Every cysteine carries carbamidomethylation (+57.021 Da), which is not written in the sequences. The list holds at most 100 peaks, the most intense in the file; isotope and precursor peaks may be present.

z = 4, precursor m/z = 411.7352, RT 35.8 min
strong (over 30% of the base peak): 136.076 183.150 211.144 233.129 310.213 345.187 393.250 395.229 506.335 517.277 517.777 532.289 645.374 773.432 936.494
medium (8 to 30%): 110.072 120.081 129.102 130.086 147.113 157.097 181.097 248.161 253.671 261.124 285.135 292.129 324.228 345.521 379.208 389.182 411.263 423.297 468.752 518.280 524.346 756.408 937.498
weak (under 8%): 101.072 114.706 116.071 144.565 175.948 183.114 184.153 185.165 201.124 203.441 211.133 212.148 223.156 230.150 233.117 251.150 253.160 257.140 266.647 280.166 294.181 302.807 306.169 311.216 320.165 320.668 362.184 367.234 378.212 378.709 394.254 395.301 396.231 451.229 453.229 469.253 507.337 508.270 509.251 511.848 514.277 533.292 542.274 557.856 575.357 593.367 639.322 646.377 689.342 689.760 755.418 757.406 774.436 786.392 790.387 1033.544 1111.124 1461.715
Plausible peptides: {"IPIVTSPYQIHFTK": "near certain"}
Mods: none
Elemental formula: C79H122N18O20
Backbone bonds with an ion: 12 of 13
Protein's organism: Homo sapiens
Precursor neutral mass: 1642.912 Da
Stretches of unproven order: I1-P2
Labelled peaks: 101.072: imm(Q), 110.072: imm(H), 116.071: y2-NH3++, 120.081: imm(F), 129.102: y1-H2O+, 130.086: y1-NH3+, 136.076: imm(Y), 147.113: y1+, 183.114: VT-H2O internal, 183.150: a2+, 184.153: a2+ M+1, 201.124: VT internal, 211.144: b2+, 212.148: b2+ M+1, 223.156: IH-CO internal, 230.150: y2-H2O+, 233.129: PY-CO internal, 248.161: y2+, 251.150: IH internal, 257.140: HF-CO internal, 261.124: PY internal, 266.647: y4++, 285.135: HF internal, 292.129: YQ internal, 310.213: PIV internal, 311.216: PIV internal M+1, 324.228: b3+, 345.187: y8+++, 345.521: y8+++ M+1, 378.212: y6-H2O++, 378.709: y6-NH3++, 379.208: QIH internal, 389.182: PYQ internal, 395.229: y3+, 395.301: a4+, 396.231: y3+ M+1, 411.263: PIVT internal, 423.297: b4+, 468.752: y7++, 469.253: y7++ M+1, 506.335: b5-H2O+, 507.337: b5-H2O+ M+1, 508.270: y8-H2O++, 514.277: y4-H2O+, 517.277: y8++, 517.777: y8++ M+1, 518.280: y8++ M+2, 524.346: b5+, 532.289: y4+, 533.292: y4+ M+1, 542.274: YQIH internal, 593.367: b6-H2O+, 639.322: PYQIH internal, 645.374: y5+, 646.377: y5+ M+1, 755.418: y6-H2O+, 756.408: y6-NH3+, 757.406: y6-NH3+ M+1, 773.432: y6+, 774.436: y6+ M+1, 786.392: PYQIHF internal, 936.494: y7+, 937.498: y7+ M+1, 1033.544: y8+

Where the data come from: The sample under study is from Homo sapiens. The sample: material: blood plasma; clinical group: obesity; extract: undepleted plasma digest. Fragment ions were generated by HCD.